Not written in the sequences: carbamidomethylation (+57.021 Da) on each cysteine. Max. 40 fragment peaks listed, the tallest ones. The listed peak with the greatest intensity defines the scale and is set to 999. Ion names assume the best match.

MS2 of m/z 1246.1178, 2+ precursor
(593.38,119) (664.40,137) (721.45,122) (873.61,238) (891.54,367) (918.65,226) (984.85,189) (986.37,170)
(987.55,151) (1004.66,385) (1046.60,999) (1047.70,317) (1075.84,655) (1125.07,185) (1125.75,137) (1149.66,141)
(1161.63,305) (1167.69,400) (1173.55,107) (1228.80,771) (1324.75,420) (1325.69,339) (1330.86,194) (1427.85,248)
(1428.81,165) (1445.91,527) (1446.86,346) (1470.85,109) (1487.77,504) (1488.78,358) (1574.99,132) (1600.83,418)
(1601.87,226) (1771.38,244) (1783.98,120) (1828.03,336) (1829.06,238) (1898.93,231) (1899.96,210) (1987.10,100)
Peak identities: y10 = 1046.60; y20++ = 1075.84; b13 = 1445.91; y13 = 1487.77; y12 = 1324.75; y14 = 1600.83; b11 = 1167.69; b10 = 1004.66; b9 = 891.54; y13 M+1 = 1488.78; b13 M+1 = 1446.86; y12 M+1 = 1325.69; y17 = 1828.03; y10 M+1 = 1047.70; y11 = 1161.63; b13-H2O = 1427.85; b9-H2O = 873.61; y17 M+1 = 1829.06; y18 = 1898.93; y8 = 918.65; y14 M+1 = 1601.87; y18 M+1 = 1899.96; b12 = 1330.86; y21++ = 1125.07; b13-H2O M+1 = 1428.81; b11-H2O = 1149.66; b6 = 664.40; b7 = 721.45; b17-NH3 = 1783.98; b5 = 593.38
Best hit: EIVHNAGGLLYYDGANLNAIMDK - confident, 99%
Modified residues: none; Calculated mass: 2490.2213 Da; Share of listed intensity explained: 82%; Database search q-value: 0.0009; Measured neutral mass: 2490.221 Da

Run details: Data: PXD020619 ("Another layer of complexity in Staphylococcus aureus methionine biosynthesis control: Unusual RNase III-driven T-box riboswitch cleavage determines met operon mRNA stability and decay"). The material is from Staphylococcus aureus subsp. aureus str. Newman. Experimental condition: strain: Newman; material: cells; medium: chemically defined medium without methionine; treatment: methionine addition after methionine deprivation; dose: 10 mM methionine. Protein cleavage by trypsin. Fragment m/z values are accurate only to about 0.5.